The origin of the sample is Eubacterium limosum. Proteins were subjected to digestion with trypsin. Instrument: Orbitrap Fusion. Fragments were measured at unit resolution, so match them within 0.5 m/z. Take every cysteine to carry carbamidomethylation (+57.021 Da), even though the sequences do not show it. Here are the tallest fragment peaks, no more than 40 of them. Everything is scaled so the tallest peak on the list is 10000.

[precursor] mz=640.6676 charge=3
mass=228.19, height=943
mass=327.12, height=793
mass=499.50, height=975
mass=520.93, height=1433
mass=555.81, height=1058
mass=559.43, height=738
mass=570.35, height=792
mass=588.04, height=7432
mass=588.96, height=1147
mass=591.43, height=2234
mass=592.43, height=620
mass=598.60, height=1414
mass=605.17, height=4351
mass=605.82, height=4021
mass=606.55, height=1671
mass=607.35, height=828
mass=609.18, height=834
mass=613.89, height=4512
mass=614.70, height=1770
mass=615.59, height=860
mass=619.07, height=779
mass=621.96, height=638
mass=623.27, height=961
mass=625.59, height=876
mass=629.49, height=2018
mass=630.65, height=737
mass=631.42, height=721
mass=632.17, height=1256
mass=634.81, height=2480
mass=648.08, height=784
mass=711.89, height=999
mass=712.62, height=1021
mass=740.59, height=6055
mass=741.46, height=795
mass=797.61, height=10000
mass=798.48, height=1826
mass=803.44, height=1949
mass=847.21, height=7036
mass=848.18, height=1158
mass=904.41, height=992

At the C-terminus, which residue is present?
R = arginine.

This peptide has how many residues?
20 residues in total.

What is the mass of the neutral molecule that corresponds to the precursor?
Multiplying (m/z − 1.00728) by 3 gives a neutral mass of 1918.981 Da.

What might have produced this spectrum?
LNVNGGAIALGHPVGASGCR [near certain, 99%]

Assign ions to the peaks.
y17²⁺ 797.61
y18²⁺ 847.21
y16²⁺ 740.59
p-H2O³⁺ 634.81
y12²⁺ 591.43
y8 803.44
y11²⁺ 555.81
y15²⁺ 711.89
y19²⁺ 904.41
y10²⁺ 499.50
b2 228.19
b3 327.12
y13²⁺ 648.08
b12²⁺ 559.43

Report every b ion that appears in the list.
b2, b3 and b12.

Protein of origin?
Acetyl-CoA acetyltransferase (B2M23_01195, A0AAC9QRC8), residues 338 to 357.

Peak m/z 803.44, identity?
What appears at m/z 803.44 is y8, namely the last 8 residues (PVGASGCR), charge 1+.

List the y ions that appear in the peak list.
y8, y10, y11, y12, y13, y15, y16, y17, y18 and y19.